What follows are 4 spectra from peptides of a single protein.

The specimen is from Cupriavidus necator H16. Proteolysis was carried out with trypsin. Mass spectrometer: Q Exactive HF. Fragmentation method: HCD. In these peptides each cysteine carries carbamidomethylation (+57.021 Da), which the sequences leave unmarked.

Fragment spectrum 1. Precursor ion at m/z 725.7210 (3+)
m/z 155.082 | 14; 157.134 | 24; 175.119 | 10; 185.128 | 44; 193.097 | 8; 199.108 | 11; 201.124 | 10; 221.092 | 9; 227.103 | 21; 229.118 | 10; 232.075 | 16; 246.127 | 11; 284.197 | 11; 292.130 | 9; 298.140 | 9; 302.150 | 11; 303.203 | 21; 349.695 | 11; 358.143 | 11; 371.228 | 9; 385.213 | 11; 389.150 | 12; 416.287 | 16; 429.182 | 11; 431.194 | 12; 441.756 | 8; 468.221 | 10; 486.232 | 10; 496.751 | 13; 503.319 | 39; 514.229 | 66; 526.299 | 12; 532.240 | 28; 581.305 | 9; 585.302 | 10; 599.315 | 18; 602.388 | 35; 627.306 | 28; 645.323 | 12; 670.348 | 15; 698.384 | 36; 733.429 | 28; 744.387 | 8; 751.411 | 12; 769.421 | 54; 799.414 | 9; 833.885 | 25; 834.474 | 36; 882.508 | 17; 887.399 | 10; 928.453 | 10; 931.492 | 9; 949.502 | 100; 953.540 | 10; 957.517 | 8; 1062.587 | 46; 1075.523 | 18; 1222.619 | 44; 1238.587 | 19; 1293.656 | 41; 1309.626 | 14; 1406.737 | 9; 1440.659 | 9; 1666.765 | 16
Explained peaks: y9 949.502 | b10 769.421 | y10 1062.587 | y11 1222.619 | b2 185.128 | y12 1293.656 | y5 503.319 | y8 834.474 | b9 698.384 | y6 602.388 | y7 733.429 | a2 157.134 | y3 303.203 | b11 882.508 | y4 416.287 | int(AC) 232.075 | int(CLD) 389.150 | b10-H2O 751.411 | b3 284.197 | int(SL) 201.124 | int(LD) 229.118 | b12 953.540 | y13 1406.737 | y9-H2O 931.492 | b4 371.228
Best hit: LAVSGAGAAAIACLDTMVSLGVK [very high, 99%]

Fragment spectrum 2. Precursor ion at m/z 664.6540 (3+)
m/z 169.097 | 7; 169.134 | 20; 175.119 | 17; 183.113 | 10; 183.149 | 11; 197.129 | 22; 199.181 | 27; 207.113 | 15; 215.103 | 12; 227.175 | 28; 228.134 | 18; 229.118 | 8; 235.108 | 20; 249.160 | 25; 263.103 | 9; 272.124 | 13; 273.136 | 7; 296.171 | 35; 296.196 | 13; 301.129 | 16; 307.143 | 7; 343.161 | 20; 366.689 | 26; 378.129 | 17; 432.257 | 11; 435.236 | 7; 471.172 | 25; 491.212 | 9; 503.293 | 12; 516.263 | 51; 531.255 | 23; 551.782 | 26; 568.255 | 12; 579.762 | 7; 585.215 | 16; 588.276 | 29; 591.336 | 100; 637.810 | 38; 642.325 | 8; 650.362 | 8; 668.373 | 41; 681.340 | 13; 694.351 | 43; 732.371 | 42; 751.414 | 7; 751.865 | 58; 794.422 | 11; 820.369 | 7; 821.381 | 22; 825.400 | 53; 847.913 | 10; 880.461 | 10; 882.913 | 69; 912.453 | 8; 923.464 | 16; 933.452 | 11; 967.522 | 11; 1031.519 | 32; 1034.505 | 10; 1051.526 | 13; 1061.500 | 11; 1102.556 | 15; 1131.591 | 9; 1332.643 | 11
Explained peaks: y4 591.336 | y14^2 882.913 | y12^2 751.865 | y13^2 825.400 | y11^2 694.351 | y10^2 637.810 | y4^2 296.171 | y9^2 588.276 | int(PEED) 471.172 | y8^2 531.255 | b4 343.161 | b3 228.134 | int(DFD) 378.129 | y1 175.119 | int(GVD) 272.124 | y8 1061.500 | int(DFDL) 491.212 | y9-NH3^2 579.762
Best hit: AGVDFDLVNPEEDPRYR [very high, 99%]

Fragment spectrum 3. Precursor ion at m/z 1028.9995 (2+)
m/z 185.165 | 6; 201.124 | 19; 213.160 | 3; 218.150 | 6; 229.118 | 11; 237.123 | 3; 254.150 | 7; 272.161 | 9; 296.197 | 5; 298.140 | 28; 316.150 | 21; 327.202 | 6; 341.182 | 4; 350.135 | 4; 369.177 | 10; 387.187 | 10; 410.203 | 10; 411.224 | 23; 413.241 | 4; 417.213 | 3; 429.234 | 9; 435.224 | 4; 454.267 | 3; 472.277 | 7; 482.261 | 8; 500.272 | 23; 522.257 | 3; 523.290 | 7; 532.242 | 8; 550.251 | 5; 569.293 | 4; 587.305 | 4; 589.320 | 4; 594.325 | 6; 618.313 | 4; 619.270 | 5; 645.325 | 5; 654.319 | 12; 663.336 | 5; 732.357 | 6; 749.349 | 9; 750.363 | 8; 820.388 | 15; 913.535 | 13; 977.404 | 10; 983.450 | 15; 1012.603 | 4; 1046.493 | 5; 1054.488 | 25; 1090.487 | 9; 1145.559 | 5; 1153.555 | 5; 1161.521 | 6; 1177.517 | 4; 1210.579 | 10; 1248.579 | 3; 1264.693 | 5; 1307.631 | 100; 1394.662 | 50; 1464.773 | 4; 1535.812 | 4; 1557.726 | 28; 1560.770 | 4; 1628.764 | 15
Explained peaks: y12 1307.631 | y13 1394.662 | b3-H2O 298.140 | y14 1557.726 | y9 1054.488 | b4-H2O 411.224 | b5 500.272 | b3 316.150 | a2 201.124 | y15 1628.764 | y8 983.450 | y7 820.388 | y12^2 654.319 | b2 229.118 | y11 1210.579 | y6 749.349 | b4 429.234 | int(SLA) 272.161 | b7 750.363 | b5-H2O 482.261 | a5 472.277 | int(PGV) 254.150 | y2 218.150 | b7-H2O 732.357 | b6 663.336 | y10 1153.555 | b6-H2O 645.325 | int(SLAY) 435.224 | y5 589.320 | int(SPGV) 341.182
Best hit: DLSLAYSPGVAYACEEIAK [very high, 99%]

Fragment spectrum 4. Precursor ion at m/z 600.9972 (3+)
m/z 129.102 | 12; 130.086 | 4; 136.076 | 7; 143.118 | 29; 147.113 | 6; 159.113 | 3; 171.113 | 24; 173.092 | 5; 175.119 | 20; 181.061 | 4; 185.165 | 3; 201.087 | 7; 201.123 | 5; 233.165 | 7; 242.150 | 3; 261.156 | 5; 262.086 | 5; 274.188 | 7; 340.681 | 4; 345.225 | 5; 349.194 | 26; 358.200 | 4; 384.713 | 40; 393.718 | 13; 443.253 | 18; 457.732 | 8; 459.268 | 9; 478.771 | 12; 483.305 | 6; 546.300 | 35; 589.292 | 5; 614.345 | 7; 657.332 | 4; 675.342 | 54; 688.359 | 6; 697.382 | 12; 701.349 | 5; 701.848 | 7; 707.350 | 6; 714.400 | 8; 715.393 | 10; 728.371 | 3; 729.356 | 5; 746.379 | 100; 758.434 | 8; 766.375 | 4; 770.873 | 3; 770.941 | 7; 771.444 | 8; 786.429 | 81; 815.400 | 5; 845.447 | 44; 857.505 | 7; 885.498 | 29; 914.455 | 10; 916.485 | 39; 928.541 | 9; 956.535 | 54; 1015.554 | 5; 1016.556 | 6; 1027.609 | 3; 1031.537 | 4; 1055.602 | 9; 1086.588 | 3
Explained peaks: y7 746.379 | b7 786.429 | y6 675.342 | b9 956.535 | y8 845.447 | b7-H2O^2 384.713 | y9 916.485 | y5 546.300 | b8 885.498 | int(AV-CO) 143.118 | b6-H2O^2 349.194 | int(AV) 171.113 | y1 175.119 | b8^2 443.253 | b7^2 393.718 | b6-H2O 697.382 | b9^2 478.771 | b6 715.393 | y4 459.268 | b10 1055.602 | a9 928.541 | a7 758.434 | a8 857.505 | int(AE) 201.087 | b5 614.345 | y2 274.188 | b4 483.305 | y10 M+1 1016.556 | int(TA) 173.092 | y10 1015.554 | y7-NH3 729.356 | y3 345.225 | b6^2 358.200 | y6-H2O 657.332 | y11 1086.588 | a10 1027.609 | y7-H2O 728.371 | int(AVA) 242.150
Best hit: RIVNMTAVAVAESNAVR [very high, 99%]

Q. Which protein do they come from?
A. Malic enzyme (NADP) (maeB, Q0KCX7).

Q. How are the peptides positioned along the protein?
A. DLSLAYSPGVAYACEEIAK (50-68), LAVSGAGAAAIACLDTMVSLGVK (206-228), AGVDFDLVNPEEDPRYR (507-523), RIVNMTAVAVAESNAVR (757-773).

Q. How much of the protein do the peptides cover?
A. Out of 773 residues, 76; that is 10%.